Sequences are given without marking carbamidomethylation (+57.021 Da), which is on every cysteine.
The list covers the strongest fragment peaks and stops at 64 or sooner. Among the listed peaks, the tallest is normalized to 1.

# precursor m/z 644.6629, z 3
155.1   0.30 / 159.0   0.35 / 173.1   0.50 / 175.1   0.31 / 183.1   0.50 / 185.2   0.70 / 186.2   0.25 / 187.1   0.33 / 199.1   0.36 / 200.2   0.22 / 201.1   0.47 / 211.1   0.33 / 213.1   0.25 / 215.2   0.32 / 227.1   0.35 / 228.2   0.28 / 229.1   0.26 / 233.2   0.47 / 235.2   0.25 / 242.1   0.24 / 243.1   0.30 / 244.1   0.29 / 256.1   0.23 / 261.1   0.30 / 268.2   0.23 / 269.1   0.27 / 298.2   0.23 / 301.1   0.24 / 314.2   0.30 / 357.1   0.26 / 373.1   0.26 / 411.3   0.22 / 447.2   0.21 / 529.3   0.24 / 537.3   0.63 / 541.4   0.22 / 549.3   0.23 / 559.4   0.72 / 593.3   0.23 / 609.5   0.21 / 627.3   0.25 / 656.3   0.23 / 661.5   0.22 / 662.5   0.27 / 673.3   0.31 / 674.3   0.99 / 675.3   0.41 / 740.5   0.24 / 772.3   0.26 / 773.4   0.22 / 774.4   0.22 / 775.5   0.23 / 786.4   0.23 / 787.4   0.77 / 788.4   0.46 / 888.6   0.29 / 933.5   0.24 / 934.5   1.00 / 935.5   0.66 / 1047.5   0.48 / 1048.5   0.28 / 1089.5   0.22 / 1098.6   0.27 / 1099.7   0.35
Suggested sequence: DQEGQDVLLFIDNIFR(+10) (confidence 0.99)
Matched intensity: 37%
Bond coverage: 9 of 15
Protein match: ATP synthase F(1) complex subunit beta, mitochondrial (ATP5F1B, P06576)
Residues: 295-310
Protein's organism: Homo sapiens
Neutral mass: 1930.967 Da
Identified fragments: 185.2: y1 | 559.4: y4 | 674.3: y5 | 787.4: y6 | 934.5: y7 | 1047.5: y8 | 373.1: b3 | 673.3: b6 | 772.3: b7 | 314.2: y2-H2O | 656.3: y5-H2O | 227.1: b2-NH3 | 675.3: y5 iso1 | 788.4: y6 iso1 | 935.5: y7 iso1 | 1048.5: y8 iso1

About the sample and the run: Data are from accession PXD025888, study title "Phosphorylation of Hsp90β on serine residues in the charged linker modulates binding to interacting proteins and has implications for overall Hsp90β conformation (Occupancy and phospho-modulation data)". The sample derives from Homo sapiens. Source instrument: Orbitrap Fusion. Fragment masses are of low resolution, good to about 0.5 m/z.